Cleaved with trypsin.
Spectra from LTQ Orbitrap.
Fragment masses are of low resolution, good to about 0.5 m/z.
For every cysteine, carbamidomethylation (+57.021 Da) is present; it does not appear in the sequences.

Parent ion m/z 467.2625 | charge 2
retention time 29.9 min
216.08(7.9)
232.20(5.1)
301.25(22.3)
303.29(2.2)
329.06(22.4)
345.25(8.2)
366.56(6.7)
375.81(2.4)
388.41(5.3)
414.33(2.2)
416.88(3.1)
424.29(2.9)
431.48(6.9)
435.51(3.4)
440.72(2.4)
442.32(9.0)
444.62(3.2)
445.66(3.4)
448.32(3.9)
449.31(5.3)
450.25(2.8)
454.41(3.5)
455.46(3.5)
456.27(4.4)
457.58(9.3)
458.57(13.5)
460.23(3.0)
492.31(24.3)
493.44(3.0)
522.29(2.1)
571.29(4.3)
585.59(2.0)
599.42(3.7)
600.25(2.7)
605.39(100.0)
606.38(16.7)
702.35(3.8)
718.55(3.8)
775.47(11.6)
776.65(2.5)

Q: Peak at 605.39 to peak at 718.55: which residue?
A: The difference is 113.16, which corresponds to leucine or isoleucine (L/I), residue mass 113.08.

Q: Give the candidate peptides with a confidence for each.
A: TGGIIM(ox)LGR 99%

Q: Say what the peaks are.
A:
y2	232.20
y3	345.25
y4	492.31
y5	605.39
y5++	303.29
y6	718.55
y7	775.47
b3	216.08
b5	442.32
b7	702.35
b5-H2O	424.29
b6-H2O	571.29
a4	301.25
a5	414.33
precursor-H2O++	458.57
y4 isotope	493.44
y5 isotope	606.38
y7 isotope	776.65

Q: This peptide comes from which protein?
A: Acetoacetyl-CoA synthetase (Aacs, Q9D2R0), residues 531 to 539.

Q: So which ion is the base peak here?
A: At m/z 605.39: y5, corresponding to the last 5 residues (IMLGR), charge 1+.